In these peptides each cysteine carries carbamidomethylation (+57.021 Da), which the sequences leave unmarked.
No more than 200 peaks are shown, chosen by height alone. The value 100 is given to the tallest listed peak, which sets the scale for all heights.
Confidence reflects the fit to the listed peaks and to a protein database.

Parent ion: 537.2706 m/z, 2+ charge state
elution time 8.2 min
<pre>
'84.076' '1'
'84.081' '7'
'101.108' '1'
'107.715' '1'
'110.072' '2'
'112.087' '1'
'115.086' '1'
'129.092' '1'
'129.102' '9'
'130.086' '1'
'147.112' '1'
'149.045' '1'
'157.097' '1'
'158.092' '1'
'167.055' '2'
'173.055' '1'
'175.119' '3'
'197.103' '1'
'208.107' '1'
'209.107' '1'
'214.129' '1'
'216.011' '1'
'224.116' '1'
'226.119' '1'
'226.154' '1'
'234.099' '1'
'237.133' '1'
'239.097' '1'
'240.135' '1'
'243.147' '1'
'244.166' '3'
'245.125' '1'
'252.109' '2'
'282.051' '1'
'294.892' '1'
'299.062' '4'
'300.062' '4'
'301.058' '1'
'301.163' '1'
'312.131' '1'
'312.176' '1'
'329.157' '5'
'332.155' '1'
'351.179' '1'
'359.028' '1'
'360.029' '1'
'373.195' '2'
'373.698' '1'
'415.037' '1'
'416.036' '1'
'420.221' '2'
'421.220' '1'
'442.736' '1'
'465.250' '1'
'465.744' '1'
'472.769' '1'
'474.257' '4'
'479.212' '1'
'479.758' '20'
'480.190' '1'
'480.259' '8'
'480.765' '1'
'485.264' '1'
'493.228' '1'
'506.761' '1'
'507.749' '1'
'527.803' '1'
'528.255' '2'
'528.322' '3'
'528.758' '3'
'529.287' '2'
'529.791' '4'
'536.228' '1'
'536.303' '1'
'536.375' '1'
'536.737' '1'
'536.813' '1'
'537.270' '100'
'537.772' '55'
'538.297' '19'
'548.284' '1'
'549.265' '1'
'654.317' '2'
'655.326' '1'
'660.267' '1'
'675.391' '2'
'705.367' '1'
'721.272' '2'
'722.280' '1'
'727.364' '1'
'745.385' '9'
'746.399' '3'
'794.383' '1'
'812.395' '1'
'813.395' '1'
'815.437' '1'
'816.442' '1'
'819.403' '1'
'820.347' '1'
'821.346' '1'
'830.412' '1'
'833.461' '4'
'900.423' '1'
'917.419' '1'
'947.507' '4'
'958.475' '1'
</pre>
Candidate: DGRPVEASSR 99%
Precursor error: +0.5 ppm
Matched intensity: 66%
Cleavages seen: 7 of 9
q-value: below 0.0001
Precursor neutral mass: 1072.527 Da
Order taken from the database: P4-V5, A7-S8
Identified fragments: [(112.087, "R-NH3 immonium"), (158.092, "y1-NH3"), (173.055, "b2"), (175.119, "y1"), (245.125, "y2-NH3"), (301.163, "a3"), (312.131, "b3-NH3"), (329.157, "b3"), (332.155, "y3-NH3"), (373.195, "y7++"), (373.698, "y7++ 13C"), (420.221, "y4"), (442.736, "y8-NH3++"), (479.758, "y9++"), (480.259, "y9++ 13C"), (480.765, "y9++ 13C2"), (528.758, "parent-NH3++"), (537.270, "parent++"), (537.772, "parent++ 13C"), (549.265, "y5"), (654.317, "b6"), (655.326, "b6 13C"), (727.364, "y7-H2O"), (745.385, "y7"), (794.383, "b8-H2O"), (812.395, "b8"), (813.395, "b8 13C")]
Likely interfering peptide: GGHVCECPR (2+, m/z 536.23): b3 252.109, b4 351.179, y5 721.272, y6 820.347

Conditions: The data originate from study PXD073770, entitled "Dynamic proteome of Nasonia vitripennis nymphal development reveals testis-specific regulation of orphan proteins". The biological material was derived from Nasonia vitripennis. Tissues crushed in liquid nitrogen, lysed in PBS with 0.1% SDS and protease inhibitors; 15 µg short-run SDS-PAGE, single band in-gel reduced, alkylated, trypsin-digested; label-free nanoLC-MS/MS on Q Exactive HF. Digestion of the proteins employed trypsin. Instrument for these spectra: Q Exactive HF.